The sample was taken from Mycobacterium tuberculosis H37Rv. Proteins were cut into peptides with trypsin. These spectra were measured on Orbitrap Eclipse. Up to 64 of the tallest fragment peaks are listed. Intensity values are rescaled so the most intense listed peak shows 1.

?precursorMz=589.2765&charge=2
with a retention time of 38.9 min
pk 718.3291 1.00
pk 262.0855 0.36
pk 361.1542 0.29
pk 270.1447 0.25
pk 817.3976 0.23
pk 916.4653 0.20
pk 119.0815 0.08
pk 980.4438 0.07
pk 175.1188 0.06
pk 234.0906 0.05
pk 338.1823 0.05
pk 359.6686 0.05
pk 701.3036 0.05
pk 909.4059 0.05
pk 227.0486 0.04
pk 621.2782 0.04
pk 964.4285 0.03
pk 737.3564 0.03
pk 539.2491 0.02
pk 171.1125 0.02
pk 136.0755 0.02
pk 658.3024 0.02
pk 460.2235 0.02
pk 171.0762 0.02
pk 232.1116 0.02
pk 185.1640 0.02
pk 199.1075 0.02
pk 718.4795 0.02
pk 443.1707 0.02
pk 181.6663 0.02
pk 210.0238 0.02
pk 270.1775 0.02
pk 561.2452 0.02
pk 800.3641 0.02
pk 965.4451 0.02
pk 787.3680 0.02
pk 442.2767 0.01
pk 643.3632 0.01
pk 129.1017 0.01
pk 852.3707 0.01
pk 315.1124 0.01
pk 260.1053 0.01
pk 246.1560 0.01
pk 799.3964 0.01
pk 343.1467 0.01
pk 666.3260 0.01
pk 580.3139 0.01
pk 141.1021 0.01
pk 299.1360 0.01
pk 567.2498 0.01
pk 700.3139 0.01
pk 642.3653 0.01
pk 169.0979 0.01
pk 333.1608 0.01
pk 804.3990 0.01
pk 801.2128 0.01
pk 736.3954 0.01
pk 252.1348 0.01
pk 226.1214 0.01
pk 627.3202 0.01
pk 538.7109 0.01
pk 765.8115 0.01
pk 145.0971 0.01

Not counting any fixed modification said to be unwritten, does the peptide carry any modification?
Yes, namely carbamidomethylation on C2 and carbamidomethylation on C7.

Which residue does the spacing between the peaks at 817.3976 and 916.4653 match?
The two peaks differ by 99.0677; this matches valine (V), residue mass 99.0684.

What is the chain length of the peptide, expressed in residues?
A total of 11 residues.

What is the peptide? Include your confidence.
TC(+57.02)VVPGC(+57.02)GATR - 99%

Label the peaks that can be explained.
y(1) at 175.12 | internal-C(+57.02)V-CO at 232.11 | a(2) at 234.09 | internal-C(+57.02)V at 260.11 | b(2) at 262.09 | internal-PGC(+57.02) at 315.11 | a(3) at 333.16 | b(3)-H2O at 343.15 | y(7)^2 at 359.67 | b(3) at 361.15 | internal-PGC(+57.02)GA at 443.17 | b(4) at 460.22 | y(6) at 621.28 | y(7)-H2O at 700.31 | y(7)-NH3 at 701.30 | y(7) at 718.33 | y(8)-NH3 at 800.36 | y(8) at 817.40 | y(9) at 916.47
Looks chimeric with: TPAGDAVNDYR [z=2] - b(2) at 199.11 | b(3) at 270.14 | y(2) at 338.18 | y(4) at 567.25 | y(6) at 737.36 | y(8) at 909.41 | y(9) at 980.44